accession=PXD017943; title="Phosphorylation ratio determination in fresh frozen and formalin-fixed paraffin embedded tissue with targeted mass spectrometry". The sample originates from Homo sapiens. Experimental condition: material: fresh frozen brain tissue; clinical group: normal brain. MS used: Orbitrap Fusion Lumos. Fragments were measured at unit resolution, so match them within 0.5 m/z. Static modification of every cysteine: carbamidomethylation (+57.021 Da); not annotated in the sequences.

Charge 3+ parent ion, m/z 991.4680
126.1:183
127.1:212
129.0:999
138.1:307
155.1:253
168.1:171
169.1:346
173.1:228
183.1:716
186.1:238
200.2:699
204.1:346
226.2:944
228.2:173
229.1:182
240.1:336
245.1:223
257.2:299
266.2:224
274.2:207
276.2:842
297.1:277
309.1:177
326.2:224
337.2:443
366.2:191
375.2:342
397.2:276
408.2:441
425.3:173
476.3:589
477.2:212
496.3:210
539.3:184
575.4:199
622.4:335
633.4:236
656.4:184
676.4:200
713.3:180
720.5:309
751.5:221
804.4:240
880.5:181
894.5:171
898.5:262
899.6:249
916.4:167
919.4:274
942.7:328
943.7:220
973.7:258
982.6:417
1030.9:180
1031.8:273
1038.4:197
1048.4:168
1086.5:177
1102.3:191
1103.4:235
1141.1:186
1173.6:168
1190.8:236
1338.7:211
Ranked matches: {"AQGPAASAEEPKPVEAPAANS[Phospho]DQTVTVKE": 0.98}
Elemental formula: C122H199N34O50P
Mass error: +0.3 ppm
Share of listed intensity explained: 48%
From protein: Brain acid soluble protein 1 (BASP1, P80723)
Neutral mass: 2971.382 Da
Assigned peaks: 276.2 (y2+); 375.2 (y3+); 476.3 (y4+); 575.4 (y5+); 676.4 (y6+); 804.4 (y7+); 919.4 (y8+); 1086.5 (y9+); 720.5 (y13++); 982.6 (y18++); 1030.9 (y19++); 200.2 (b2+); 257.2 (b3+); 129.0 (b3++); 425.3 (b5+); 496.3 (b6+); 942.7 (b28+++); 1173.6 (y11-H3PO4+); 973.7 (y18-H2O++); 240.1 (b3-NH3+); 337.2 (b4-NH3+); 408.2 (b5-NH3+); 229.1 (a3+); 326.2 (a4+); 397.2 (a5+); 477.2 (y4+ isotope)